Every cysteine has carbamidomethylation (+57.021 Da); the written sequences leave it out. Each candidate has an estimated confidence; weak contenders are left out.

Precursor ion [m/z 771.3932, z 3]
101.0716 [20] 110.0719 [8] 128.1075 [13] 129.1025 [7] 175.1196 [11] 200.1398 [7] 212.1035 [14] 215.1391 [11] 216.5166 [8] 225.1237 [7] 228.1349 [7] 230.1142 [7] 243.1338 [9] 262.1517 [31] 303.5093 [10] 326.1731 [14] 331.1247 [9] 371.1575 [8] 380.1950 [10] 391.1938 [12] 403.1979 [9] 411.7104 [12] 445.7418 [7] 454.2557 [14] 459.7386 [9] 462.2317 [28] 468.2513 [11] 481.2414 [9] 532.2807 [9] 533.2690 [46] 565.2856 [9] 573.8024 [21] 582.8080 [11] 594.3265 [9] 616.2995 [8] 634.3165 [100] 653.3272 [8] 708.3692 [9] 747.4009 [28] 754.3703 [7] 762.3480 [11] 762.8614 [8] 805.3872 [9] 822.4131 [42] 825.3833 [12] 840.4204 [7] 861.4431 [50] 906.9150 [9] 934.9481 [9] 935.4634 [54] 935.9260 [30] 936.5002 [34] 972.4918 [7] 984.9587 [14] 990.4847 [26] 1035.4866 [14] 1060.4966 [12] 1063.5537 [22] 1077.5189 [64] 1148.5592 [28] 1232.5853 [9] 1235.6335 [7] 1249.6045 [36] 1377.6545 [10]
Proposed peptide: LEHTINNLQTASENLTAAESR (confidence 99%)
Elemental formula: C95H158N30O37 | Precursor mass error: +7.5 ppm | Bonds covered: 19 of 20 | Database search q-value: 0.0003 | From protein: Flagellin (KB449_35815, A0ABT6TU15)
Labelled peaks: y1 at 175.1196 | y2 at 262.1517 | y3 at 391.1938 | y4 at 462.2317 | y5 at 533.2690 | y6 at 634.3165 | y7 at 747.4009 | y8 at 861.4431 | y9 at 990.4847 | y10 at 1077.5189 | y11 at 1148.5592 | y12 at 1249.6045 | y13 at 1377.6545 | b2 at 243.1338 | b3 at 380.1950 | b4 at 481.2414 | b5 at 594.3265 | b6 at 708.3692 | b7 at 822.4131 | b7^2 at 411.7104 | b8^2 at 468.2513 | b9 at 1063.5537 | b9^2 at 532.2807 | b10^2 at 582.8080 | b11 at 1235.6335 | y10-NH3 at 1060.4966 | y12-NH3 at 1232.5853 | b2-H2O at 225.1237 | b7-NH3 at 805.3872 | b7-NH3^2 at 403.1979 | b8-NH3^2 at 459.7386 | b10-H2O^2 at 573.8024 | b12-NH3^2 at 653.3272 | a2 at 215.1391 | int(IN-CO) at 200.1398 | int(QT-H2O) at 212.1035 | int(IN) at 228.1349 | int(QT) at 230.1142 | int(SEN) at 331.1247 | imm. Q at 101.0716 | imm. H at 110.0719

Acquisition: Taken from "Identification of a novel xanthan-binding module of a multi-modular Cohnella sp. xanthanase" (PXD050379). Source organism: Cohnella sp. A xanthan-degrading Cohnella sp. isolate from spoiled food thickener was grown on LB, glucose mineral medium or xanthan mineral medium. Culture supernatant secretomes (three biological replicates per medium) were compared by label-free proteomics to find xanthan-induced enzymes, leading to the xanthanase CspXan9 and its novel CBM66 xanthan-binding module. Sample details: strain: 56 VKM B-36720; genome: JAZDQE000000000; material: culture supernatant (secretome); extract: in-gel tryptic digest. Digestion: trypsin. The peptide ions were fragmented by HCD; the mass spectrometer was Q Exactive HF.